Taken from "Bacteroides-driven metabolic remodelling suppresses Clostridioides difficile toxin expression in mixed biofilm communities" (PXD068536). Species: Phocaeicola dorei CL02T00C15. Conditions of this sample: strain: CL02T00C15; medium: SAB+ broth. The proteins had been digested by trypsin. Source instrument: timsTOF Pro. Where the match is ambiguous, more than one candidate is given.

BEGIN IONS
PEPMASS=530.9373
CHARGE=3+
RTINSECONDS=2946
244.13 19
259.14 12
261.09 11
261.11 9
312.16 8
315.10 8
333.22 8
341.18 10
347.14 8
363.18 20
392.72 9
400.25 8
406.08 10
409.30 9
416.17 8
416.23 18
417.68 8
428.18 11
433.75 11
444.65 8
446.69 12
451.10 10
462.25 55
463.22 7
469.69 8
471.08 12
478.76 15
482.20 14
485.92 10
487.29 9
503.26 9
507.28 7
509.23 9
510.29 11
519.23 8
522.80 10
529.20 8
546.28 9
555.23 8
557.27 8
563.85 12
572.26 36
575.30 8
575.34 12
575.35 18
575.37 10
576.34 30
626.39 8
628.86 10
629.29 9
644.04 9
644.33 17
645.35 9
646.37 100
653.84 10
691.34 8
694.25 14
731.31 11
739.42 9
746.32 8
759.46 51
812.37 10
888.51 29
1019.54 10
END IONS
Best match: GEVSAGAMELALSEVK, fairly confident
Theoretical neutral mass: 1589.7971 Da
Precursor error: -4.4 ppm
Bond coverage: 6 of 15
Observed mass: 1589.790 Da
Peak identities: y4 = 462.25; y5 = 575.34; y6 = 646.37; y7 = 759.46; y8 = 888.51; y9 = 1019.54; b7 = 572.26; y13-H2O 2+ = 644.33